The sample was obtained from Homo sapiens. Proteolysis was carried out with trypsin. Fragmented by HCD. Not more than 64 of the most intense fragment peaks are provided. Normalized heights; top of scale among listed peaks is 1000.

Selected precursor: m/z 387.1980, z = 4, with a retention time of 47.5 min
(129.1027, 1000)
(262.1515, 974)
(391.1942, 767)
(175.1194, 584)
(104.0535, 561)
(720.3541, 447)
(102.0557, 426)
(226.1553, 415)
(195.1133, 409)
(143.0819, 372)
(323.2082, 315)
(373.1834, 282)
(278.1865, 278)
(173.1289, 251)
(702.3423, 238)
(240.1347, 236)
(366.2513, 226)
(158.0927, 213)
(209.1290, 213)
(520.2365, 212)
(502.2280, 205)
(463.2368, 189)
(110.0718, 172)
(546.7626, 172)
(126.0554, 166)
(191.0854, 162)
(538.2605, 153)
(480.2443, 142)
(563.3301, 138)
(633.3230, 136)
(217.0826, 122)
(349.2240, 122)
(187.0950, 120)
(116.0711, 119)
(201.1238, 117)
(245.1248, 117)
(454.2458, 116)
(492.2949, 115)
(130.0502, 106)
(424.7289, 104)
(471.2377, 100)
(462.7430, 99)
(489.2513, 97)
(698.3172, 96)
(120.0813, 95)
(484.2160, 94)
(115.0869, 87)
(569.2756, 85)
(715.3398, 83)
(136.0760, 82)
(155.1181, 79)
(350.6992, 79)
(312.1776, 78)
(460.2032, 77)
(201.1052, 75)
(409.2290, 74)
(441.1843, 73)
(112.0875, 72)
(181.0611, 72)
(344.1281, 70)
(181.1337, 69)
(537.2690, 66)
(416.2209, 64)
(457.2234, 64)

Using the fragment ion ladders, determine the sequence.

Precursor (4+) at m/z 387.1980: neutral mass 1544.763 Da.

Start at 19.018 (water plus a proton) and follow the y series from the C-terminus:
y1 175.1194: +156.1016 = R
y2 262.1515: +87.0321 = S
y3 391.1942: +129.0427 = E
y4 520.2365: +129.0423 = E
y5 633.3230: +113.0865 = L/I
y6 720.3541: +87.0311 = S
MH+ minus the last y ion: 825.42 = a stretch of undetermined residues

b ladder from the N-terminus, baseline proton = 1.007:
b2 226.1553: +225.1480 = tentatively K + P, order unknown
b3 323.2082: +97.0529 = P
b4 454.2458: +131.0376 = M
b5 569.2756: +115.0298 = D
b6 698.3172: +129.0416 = E

The complement of y 720.3541 lies 128.11 from b 698.3172: K

These steps get as far as (225.1480 Da)PMDEKSLEESR, leaving the gaps open. Read L as L or I.

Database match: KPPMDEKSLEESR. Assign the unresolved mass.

Gap 225.1480 -> KP (225.148)
The peptide's calculated mass is 1544.750 Da.

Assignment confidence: 0.99
What each peak is: imm E = 102.0557 | imm M = 104.0535 | imm R-NH3 = 112.0875 | y1-NH3 = 158.0927 | int SL-CO = 173.1289 | y1 = 175.1194 | y3-H2O^2+ = 187.0950 | int PP = 195.1133 | int SL = 201.1238 | b2-NH3 = 209.1290 | int ES = 217.0826 | b2 = 226.1553 | y2-NH3 = 245.1248 | y2 = 262.1515 | b3 = 323.2082 | int PMD = 344.1281 | y3-H2O = 373.1834 | y3 = 391.1942 | y7^2+ = 424.7289 | int PPMD = 441.1843 | b4 = 454.2458 | b8^2+ = 457.2234 | int DEKS = 460.2032 | y8-H2O^2+ = 480.2443 | y8^2+ = 489.2513 | y4-H2O = 502.2280 | y4 = 520.2365 | y9^2+ = 546.7626 | b5 = 569.2756 | y5 = 633.3230 | b6 = 698.3172 | y6-H2O = 702.3423 | y6 = 720.3541